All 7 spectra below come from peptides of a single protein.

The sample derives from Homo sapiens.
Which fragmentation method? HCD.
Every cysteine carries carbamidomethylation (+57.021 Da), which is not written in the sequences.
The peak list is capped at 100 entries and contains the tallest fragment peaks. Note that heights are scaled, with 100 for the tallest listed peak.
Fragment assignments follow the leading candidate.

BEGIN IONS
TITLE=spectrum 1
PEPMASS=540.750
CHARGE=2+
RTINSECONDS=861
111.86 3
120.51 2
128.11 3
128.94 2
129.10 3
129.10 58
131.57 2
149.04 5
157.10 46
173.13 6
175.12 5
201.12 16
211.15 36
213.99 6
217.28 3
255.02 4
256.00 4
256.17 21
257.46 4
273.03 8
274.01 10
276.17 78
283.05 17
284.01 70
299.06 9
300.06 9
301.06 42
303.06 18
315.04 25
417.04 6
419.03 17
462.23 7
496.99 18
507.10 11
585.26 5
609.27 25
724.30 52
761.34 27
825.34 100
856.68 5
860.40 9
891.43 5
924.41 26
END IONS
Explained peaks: 175.12 = y1 +R | 276.17 = y2 +T | 462.23 = y4 +AD | 609.27 = y5 +M[Oxidation] | 724.30 = y6 +D | 825.34 = y7 +T | 924.41 = y8 +V | 157.10 = b2 +GV | 256.17 = b3 +V | 761.34 = y7-64 | 129.10 = a2 | 173.13 = int(VT-28) | 201.12 = int(VT)
Best candidate: GVVTDM[Oxidation]ADTR, probability 0.90

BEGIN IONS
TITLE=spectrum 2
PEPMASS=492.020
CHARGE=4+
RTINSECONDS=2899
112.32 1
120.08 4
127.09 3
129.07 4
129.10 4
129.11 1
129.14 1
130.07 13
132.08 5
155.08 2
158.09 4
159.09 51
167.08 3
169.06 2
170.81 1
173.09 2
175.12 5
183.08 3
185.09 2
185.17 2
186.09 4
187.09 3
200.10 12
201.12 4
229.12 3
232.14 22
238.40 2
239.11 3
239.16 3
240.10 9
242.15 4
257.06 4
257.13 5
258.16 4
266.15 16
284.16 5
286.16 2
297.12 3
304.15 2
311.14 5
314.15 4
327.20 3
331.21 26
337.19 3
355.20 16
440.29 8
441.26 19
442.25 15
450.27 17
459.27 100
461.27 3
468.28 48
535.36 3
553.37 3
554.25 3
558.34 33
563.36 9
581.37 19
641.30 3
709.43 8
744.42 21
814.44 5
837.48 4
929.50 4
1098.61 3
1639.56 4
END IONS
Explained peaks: 175.12 = y1 +R | 232.14 = y2 +G | 331.21 = y3 +V | 459.27 = y4 +Q | 558.34 = y5 +V | 744.42 = y6 +W | 929.50 = y8 +GQ | 185.09 = b2 +PS | 284.16 = b3 +V | 355.20 = b4 +A | 468.28 = b5 +L | 581.37 = b6 +L | 709.43 = b7 +Q | 837.48 = b8 +Q | 158.09 = y1-17 | 441.26 = y4-18 | 442.25 = y4-17 | 167.08 = b2-18 | 266.15 = b3-18 | 337.19 = b4-18 | 450.27 = b5-18 | 563.36 = b6-18 | 327.20 = a4 | 440.29 = a5 | 553.37 = a6 | 186.09 = int(QG) | 200.10 = int(QA) | 242.15 = int(LQ) | 257.13 = int(QQ) | 258.16 = int(WV-28) | 286.16 = int(WV) | 314.15 = int(QGQ) | 159.09 = imm. W
Best candidate: PSVALLQQAQGQWVQVGR, probability 0.90

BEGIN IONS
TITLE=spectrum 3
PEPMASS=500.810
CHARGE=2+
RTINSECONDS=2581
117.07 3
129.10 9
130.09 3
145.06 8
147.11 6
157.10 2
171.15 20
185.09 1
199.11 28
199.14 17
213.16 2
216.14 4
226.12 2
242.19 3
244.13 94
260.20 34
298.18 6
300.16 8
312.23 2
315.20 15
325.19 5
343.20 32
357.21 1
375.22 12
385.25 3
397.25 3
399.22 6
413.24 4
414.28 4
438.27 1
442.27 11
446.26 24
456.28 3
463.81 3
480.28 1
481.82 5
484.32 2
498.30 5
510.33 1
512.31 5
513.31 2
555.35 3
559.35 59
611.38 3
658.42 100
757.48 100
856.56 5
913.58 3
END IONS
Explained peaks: 147.11 = y1 +K | 260.20 = y2 +L | 375.22 = y3 +D | 446.26 = y4 +A | 559.35 = y5 +L | 658.42 = y6 +V | 757.48 = y7 +V | 856.56 = y8 +V | 913.58 = y9 +G | 145.06 = b2 +SG | 244.13 = b3 +V | 343.20 = b4 +V | 442.27 = b5 +V | 555.35 = b6 +L | 129.10 = y1-18 | 130.09 = y1-17 | 242.19 = y2-18 | 357.21 = y3-18 | 226.12 = b3-18 | 325.19 = b4-18 | 117.07 = a2 | 216.14 = a3 | 315.20 = a4 | 414.28 = a5 | 157.10 = int(GV) | 171.15 = int(VV-28) | 199.14 = int(VV) | 213.16 = int(VL) | 300.16 = int(LAD) | 312.23 = int(VVL) | 399.22 = int(VLAD) | 413.24 = int(LADL)
Best candidate: SGVVVLADLK, probability 0.90

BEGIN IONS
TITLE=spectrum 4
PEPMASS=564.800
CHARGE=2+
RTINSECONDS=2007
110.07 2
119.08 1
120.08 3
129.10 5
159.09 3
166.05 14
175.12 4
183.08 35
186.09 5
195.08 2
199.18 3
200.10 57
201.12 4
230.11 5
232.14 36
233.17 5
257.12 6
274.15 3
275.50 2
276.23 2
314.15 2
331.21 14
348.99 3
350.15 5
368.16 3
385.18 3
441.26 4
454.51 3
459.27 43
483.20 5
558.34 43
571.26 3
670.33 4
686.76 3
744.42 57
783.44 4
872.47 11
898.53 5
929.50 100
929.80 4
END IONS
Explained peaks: 175.12 = y1 +R | 232.14 = y2 +G | 331.21 = y3 +V | 459.27 = y4 +Q | 558.34 = y5 +V | 744.42 = y6 +W | 872.47 = y7 +Q | 929.50 = y8 +G | 200.10 = b2 +AQ | 257.12 = b3 +G | 385.18 = b4 +Q | 571.26 = b5 +W | 670.33 = b6 +V | 441.26 = y4-18 | 183.08 = b2-17 | 368.16 = b4-17 | 186.09 = int(QG) | 314.15 = int(QGQ) | 159.09 = imm. W
Best candidate: AQGQWVQVGR, probability 0.99

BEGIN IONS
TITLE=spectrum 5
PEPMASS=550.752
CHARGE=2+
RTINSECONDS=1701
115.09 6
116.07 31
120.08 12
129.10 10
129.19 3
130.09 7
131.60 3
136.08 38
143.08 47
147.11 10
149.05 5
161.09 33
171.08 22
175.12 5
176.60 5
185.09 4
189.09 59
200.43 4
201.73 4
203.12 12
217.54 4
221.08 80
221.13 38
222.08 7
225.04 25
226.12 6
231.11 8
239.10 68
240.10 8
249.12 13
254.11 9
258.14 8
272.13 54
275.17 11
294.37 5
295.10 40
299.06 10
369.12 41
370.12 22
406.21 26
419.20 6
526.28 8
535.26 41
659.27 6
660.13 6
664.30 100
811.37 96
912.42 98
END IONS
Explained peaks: 147.11 = y1 +K | 275.17 = y2 +Q | 406.21 = y3 +M | 535.26 = y4 +E | 664.30 = y5 +E | 811.37 = y6 +F | 912.42 = y7 +T | 189.09 = b2 +ST | 129.10 = y1-18 | 130.09 = y1-17 | 258.14 = y2-17 | 171.08 = b2-18 | 272.13 = b3-18 | 161.09 = a2 | 221.13 = int(TF-28) | 231.11 = int(TF-18) | 249.12 = int(TF) | 120.08 = imm. F
Best candidate: STTFEEMQK, probability 0.99

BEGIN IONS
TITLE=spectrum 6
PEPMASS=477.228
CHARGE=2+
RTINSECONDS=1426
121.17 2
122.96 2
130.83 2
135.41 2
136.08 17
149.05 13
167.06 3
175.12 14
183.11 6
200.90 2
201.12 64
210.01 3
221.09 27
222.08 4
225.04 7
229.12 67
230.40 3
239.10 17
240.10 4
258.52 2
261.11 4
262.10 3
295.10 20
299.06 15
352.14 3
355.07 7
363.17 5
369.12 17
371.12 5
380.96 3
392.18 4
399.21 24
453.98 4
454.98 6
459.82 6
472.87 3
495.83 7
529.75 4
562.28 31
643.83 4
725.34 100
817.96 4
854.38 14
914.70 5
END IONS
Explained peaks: 175.12 = y1 +R | 399.21 = y3 +SH | 562.28 = y4 +Y | 725.34 = y5 +Y | 363.17 = y5^2 | 854.38 = y6 +E | 229.12 = b2 +VE | 392.18 = b3 +Y | 201.12 = a2 | 136.08 = imm. Y
Best candidate: VEYYSHR, probability 0.98

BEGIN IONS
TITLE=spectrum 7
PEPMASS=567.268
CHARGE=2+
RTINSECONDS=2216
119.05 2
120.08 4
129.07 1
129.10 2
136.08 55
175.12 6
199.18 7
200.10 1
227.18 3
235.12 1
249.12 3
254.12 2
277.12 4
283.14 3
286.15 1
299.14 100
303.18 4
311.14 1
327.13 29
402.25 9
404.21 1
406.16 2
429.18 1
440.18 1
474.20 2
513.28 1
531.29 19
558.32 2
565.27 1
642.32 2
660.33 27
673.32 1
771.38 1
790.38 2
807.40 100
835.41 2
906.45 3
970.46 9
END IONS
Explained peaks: 175.12 = y1 +R | 303.18 = y2 +Q | 402.25 = y3 +V | 531.29 = y4 +E | 660.33 = y5 +E | 807.40 = y6 +F | 404.21 = y6^2 | 970.46 = y7 +Y | 327.13 = b2 +YY | 474.20 = b3 +F | 286.15 = y2-17 | 513.28 = y4-18 | 642.32 = y5-18 | 790.38 = y6-17 | 299.14 = a2 | 249.12 = int(FE-28) | 277.12 = int(FE) | 283.14 = int(YF-28) | 311.14 = int(YF) | 406.16 = int(FEE) | 440.18 = int(YFE) | 120.08 = imm. F | 136.08 = imm. Y
Best candidate: YYFEEVQR, probability 0.99

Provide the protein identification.
Copine-7 (CPNE7, Q9UBL6).

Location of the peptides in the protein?
PSVALLQQAQGQWVQVGR (44-61), AQGQWVQVGR (52-61), YYFEEVQR (81-88), STTFEEMQK (321-329), SGVVVLADLK (355-364), GVVTDMADTR (520-529), VEYYSHR (607-613).

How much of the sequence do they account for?
62 of the 633 residues, or 10%.